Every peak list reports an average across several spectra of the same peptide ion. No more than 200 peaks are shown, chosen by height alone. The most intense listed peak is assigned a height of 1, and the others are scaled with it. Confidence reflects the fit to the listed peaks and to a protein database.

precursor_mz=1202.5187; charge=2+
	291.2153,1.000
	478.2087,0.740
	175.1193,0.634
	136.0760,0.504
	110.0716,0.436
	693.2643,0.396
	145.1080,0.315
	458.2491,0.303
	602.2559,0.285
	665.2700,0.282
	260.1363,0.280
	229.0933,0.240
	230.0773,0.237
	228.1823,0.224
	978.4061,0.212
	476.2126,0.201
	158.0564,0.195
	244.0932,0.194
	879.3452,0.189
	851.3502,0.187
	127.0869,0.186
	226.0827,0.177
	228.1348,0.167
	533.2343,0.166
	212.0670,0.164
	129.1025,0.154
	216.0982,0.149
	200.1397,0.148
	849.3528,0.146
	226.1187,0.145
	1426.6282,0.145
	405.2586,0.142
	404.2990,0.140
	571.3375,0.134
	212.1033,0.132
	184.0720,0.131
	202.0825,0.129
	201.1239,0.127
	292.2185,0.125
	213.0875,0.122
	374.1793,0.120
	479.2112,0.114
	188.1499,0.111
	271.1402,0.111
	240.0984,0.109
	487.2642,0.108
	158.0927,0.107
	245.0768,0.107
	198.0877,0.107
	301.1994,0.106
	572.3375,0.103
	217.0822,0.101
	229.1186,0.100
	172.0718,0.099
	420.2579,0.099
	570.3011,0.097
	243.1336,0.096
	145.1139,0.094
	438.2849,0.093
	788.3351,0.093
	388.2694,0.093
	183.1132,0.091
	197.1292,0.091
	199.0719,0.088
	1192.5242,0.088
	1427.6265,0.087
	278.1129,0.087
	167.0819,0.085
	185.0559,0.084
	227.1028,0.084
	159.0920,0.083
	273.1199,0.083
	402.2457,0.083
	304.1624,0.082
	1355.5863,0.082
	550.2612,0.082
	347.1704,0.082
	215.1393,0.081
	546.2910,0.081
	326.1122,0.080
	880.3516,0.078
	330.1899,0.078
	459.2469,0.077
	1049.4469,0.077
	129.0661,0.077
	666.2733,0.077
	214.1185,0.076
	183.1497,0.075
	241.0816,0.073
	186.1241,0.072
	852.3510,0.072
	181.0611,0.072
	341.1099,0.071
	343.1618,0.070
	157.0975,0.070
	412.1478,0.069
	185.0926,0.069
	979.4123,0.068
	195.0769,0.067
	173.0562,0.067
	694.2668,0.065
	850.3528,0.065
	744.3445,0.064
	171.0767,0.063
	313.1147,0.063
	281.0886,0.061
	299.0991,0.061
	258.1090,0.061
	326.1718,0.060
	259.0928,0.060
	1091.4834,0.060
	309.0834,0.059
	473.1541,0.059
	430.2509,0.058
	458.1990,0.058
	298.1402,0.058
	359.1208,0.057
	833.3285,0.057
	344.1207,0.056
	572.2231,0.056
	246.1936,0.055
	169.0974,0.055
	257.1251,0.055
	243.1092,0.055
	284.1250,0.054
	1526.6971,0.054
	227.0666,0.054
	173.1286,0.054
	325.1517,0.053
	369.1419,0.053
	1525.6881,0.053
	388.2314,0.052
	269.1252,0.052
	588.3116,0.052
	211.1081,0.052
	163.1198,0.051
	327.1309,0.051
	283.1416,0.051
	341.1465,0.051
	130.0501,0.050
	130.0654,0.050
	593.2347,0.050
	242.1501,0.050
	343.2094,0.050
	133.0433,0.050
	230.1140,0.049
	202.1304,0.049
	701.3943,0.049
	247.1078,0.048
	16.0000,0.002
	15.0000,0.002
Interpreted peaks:
* 133.0433 = imm(C(cam))
* 136.0760 = imm(Y)
* 145.1080 = cleaved tag
* 158.0927 = y1-NH3+
* 159.0920 = imm(W)
* 175.1193 = y1+
* 260.1363 = b1+
* 273.1199 = y2-NH3+
* 347.1704 = b2+
* 458.1990 = b3-H2O+
* 476.2126 = b3+
* 478.2087 = y4+
* 479.2112 = y4+ isotope
* 533.2343 = b4+
* 593.2347 = y5+
* 665.2700 = a5+
* 666.2733 = a5+ isotope
* 693.2643 = b5+
* 694.2668 = b5+ isotope
* 849.3528 = y7+
* 850.3528 = y7+ isotope
* 851.3502 = a6+
* 852.3510 = a6+ isotope
* 879.3452 = b6+
* 880.3516 = b6+ isotope
* 978.4061 = b7+
* 979.4123 = b7+ isotope
* 1049.4469 = b8+
* 1091.4834 = y9+
* 1192.5242 = y10+
* 1355.5863 = y11+
* 1426.6282 = b11+
* 1427.6265 = b11+ isotope
* 1525.6881 = y13+
* 1526.6971 = y13+ isotope
Top candidate: (+144.10)-DSEGC(+57.02)WVAYTLEQQDGMDR [secure]
Mods: an iTRAQ 4-plex tag on the N-terminus and carbamidomethylation on C5
Chemical formula: C97[13C]3H150N27[15N]O37S2
Calculated mass: 2403.0229 Da
Explained intensity: 33%

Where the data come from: The sample comes from Plasmodium falciparum. The data were collected using HCD fragmentation.